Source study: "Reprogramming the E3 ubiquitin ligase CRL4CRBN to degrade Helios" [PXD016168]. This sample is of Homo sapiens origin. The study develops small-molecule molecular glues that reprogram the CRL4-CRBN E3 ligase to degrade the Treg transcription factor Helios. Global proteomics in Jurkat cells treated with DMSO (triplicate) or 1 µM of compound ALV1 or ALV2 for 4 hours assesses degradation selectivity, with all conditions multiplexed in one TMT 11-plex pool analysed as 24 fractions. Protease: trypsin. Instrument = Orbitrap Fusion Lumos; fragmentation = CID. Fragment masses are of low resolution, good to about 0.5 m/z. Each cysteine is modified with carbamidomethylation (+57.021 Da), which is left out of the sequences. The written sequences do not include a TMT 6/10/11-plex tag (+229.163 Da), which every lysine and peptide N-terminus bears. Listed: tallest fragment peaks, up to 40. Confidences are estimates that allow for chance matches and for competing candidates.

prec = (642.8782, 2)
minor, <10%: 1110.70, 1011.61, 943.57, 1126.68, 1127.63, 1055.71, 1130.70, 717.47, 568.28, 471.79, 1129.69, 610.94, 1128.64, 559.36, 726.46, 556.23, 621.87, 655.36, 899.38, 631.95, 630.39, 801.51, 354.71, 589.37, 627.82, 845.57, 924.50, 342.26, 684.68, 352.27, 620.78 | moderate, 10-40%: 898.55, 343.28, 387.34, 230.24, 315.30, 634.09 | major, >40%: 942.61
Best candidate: LPQSAGDLVR, very high, 99%
Mods: only the fixed ones
Formula: C53[13C]4H98N15[15N]O17
Backbone bonds with an ion: 7 of 9
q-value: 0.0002
Protein match: Protein N-terminal asparagine amidohydrolase (NTAN1, Q96AB6)
Position in protein: 12-21
Organism: Homo sapiens
What each peak is: 315.30 = a1; 343.28 = b1; 387.34 = y3; 471.79 = y9++; 559.36 = y5; 568.28 = b3; 634.09 = p-H2O++; 655.36 = b4; 717.47 = y7; 726.46 = b5; 898.55 = b7; 899.38 = b7 iso1; 924.50 = y9-H2O; 942.61 = y9; 943.57 = y9 iso1; 1011.61 = b8; 1110.70 = b9